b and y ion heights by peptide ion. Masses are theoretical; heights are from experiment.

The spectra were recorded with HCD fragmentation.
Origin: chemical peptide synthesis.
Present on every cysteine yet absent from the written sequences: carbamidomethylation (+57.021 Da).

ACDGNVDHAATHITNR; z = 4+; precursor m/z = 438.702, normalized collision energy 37
1. 390.21: 999 [y3]
2. 503.29: 988 [y4]
3. 812.44: 606 [y7]
4. 883.47: 569 [y8]
5. 175.12: 518 [y1]
6. 640.35: 394 [y5]
7. 741.40: 338 [y6]
8. 320.68: 294 [y5++]
9. 510.77: 242 [y9++]
10. 442.24: 212 [y8++]
11. 289.16: 140 [y2]
12. 568.28: 131 [y10++]
13. 340.85: 124 [y9+++]
14. 232.08: 107 [b2]
15. 469.24: 92 [y13+++]
16. 1020.53: 75 [y9]
17. 406.72: 71 [y7++]
18. 1135.56: 64 [y10]

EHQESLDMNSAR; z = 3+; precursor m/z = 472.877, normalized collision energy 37
1. 447.23: 999 [y4]
2. 693.30: 670 [y6]
3. 578.27: 669 [y5]
4. 333.19: 451 [y3]
5. 267.11: 447 [b2]
6. 175.12: 430 [y1]
7. 395.17: 369 [b3]
8. 611.24: 242 [b5]
9. 524.21: 226 [b4]
10. 839.35: 159 [b7]
11. 246.16: 117 [y2]
12. 806.38: 63 [y7]
13. 724.33: 35 [b6]
14. 198.09: 18 [b3++]

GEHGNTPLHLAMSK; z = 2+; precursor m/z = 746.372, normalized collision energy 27
1. 653.34: 999 [y12++]
2. 147.11: 376 [y1]
3. 1127.56: 312 [b11]
4. 1168.61: 300 [y11]
5. 564.28: 272 [b11++]
6. 629.80: 272 [b12++]
7. 365.19: 270 [y3]
8. 896.50: 228 [y8]
9. 324.13: 215 [b3]
10. 234.14: 202 [y2]
11. 596.24: 201 [b6]
12. 436.22: 199 [y4]
13. 1056.52: 175 [b10]
14. 673.32: 158 [b13++]

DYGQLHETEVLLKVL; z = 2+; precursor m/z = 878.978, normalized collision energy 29
1. 813.43: 999 [b14++]
2. 1285.61: 559 [b11]
3. 1172.52: 522 [b10]
4. 359.27: 423 [y3]
5. 1398.69: 291 [b12]
6. 1073.45: 252 [b9]
7. 586.76: 217 [b10++]
8. 843.36: 149 [b7]
9. 643.31: 147 [b11++]
10. 464.18: 119 [b4]
11. 714.32: 118 [b6]
12. 279.10: 104 [b2]
13. 472.35: 100 [y4]
14. 821.46: 100 [y14++]
15. 231.17: 87 [y2]
16. 944.41: 77 [b8]
17. 699.85: 72 [b12++]
18. 577.26: 71 [b5]
19. 537.23: 67 [b9++]
20. 1180.69: 66 [y10]
21. 739.93: 63 [y13++]
22. 763.90: 51 [b13++]
23. 585.43: 48 [y5]
24. 336.12: 35 [b3]
25. 1043.63: 33 [y9]
26. 132.10: 25 [y1]
27. 647.39: 25 [y11++]
28. 684.50: 23 [y6]
29. 914.59: 22 [y8]
30. 1293.78: 22 [y11]
31. 590.85: 15 [y10++]